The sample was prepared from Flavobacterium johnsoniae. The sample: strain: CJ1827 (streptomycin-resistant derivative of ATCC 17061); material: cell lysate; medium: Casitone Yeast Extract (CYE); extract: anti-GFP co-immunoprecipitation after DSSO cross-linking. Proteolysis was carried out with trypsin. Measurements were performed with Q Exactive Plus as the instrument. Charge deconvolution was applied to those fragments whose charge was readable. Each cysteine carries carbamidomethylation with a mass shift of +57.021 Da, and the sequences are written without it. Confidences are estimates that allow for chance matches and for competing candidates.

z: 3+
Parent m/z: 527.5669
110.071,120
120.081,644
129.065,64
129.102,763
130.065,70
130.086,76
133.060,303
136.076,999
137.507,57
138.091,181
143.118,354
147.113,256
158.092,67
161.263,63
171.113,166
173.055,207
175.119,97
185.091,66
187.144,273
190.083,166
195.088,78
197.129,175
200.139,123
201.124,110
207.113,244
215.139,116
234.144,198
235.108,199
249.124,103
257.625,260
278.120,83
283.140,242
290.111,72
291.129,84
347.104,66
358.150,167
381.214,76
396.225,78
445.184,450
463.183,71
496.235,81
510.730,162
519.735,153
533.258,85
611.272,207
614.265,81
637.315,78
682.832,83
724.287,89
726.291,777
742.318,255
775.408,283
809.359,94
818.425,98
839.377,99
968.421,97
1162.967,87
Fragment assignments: y1 +K at 147.113; y2 +S at 234.144; y3 +F at 381.214; y4 +D at 496.235; y5 +D at 611.272; y6 +N[+0.9840] at 726.291; y7 +I at 839.377; y8 +E at 968.421; b2 +GH at 195.088; b3 +Y at 358.150; b4 +S at 445.184; b7 +PAE at 742.318; y1-H2O at 129.102; y1-NH3 at 130.086; internal SP at 185.091; internal FS-CO at 207.113; internal FS at 235.108; immonium H at 110.071; immonium F at 120.081; immonium Y at 136.076
Call: GHYSPAEIN[+0.9840]DDFSK
Assignment confidence: 0.99
Competing matches: none
Formula: C69H97N17O26
Error: -0.1 ppm
Bond coverage: 11 of 13
Measured neutral mass: 1579.679 Da
Order not shown by the fragments: G1-H2, P5-A6